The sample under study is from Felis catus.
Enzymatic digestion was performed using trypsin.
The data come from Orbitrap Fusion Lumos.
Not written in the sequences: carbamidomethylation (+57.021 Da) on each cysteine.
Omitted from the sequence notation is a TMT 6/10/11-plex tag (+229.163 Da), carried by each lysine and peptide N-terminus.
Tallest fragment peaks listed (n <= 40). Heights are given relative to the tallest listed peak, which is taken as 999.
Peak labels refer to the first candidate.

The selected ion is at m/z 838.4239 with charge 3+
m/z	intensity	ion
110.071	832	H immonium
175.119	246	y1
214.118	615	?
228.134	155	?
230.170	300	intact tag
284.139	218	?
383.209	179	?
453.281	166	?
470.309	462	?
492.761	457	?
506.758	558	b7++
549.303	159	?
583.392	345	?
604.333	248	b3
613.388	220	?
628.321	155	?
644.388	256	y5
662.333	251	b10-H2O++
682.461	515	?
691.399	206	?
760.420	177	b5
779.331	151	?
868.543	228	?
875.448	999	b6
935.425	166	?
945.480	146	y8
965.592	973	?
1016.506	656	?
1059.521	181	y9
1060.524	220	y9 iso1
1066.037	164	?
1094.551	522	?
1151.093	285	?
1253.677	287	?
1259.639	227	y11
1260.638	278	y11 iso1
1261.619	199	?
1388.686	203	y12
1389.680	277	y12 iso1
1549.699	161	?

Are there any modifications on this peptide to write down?
No modifications to list.

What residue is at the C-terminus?
That is arginine (R).

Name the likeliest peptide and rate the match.
1. TICVGDHIESINGEDIIGWR, near certain, 99%

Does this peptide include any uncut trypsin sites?
No missed sites.

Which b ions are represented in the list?
b3, b5, b6 and b7.

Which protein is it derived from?
PDZ domain-containing protein (GIPC2, A0ABI7XIZ9), residues 155 to 174.

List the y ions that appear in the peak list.
y1, y5, y8, y9, y11 and y12.